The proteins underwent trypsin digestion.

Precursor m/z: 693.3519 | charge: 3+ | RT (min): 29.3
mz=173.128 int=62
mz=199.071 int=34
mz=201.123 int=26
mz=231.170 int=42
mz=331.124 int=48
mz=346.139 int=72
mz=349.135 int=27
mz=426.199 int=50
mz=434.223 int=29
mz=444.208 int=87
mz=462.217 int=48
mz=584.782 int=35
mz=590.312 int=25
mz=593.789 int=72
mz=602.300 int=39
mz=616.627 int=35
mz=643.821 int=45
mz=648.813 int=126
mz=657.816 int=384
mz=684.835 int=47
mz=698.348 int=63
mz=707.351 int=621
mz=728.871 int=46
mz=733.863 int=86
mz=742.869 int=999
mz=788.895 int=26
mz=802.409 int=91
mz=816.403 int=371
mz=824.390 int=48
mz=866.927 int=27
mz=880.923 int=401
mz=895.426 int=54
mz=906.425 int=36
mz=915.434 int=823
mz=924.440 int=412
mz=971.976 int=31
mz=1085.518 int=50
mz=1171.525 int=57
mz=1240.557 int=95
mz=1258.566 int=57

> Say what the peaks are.
y(2) 231.170, b(4) 349.135, b(5) 462.217, b(6) 590.312, b(11) 1085.518, b(12)++ 593.789, b(13)++ 657.816, b(14)++ 707.351, b(15)++ 742.869, b(16)++ 816.403, b(17)++ 880.923, b(18)++ 924.440, y(12)-H2O++ 643.821, b(4)-H2O 331.124, b(5)-H2O 444.208, b(12)-H2O++ 584.782, b(13)-H2O++ 648.813, b(14)-H2O++ 698.348, b(15)-H2O++ 733.863, b(18)-H2O++ 915.434, b(19)-H2O++ 971.976, a(5) 434.223, internal SL-CO 173.128, internal SL 201.123

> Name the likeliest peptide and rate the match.
SSSSLKPSSSHTQVAFESIV
Estimated confidence: high

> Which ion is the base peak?
That's b(15)++ at m/z 742.869, in other words the first 15 residues (SSSSLKPSSSHTQVA), charge 2+.

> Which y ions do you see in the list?
y2.

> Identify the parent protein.
Probable alpha,alpha-trehalose-phosphate synthase [UDP-forming] 8 (TPS8, Q0WUI9), residues 837 to 856.

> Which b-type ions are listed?
b4, b5, b6, b11, b12, b13, b14, b15, b16, b17 and b18.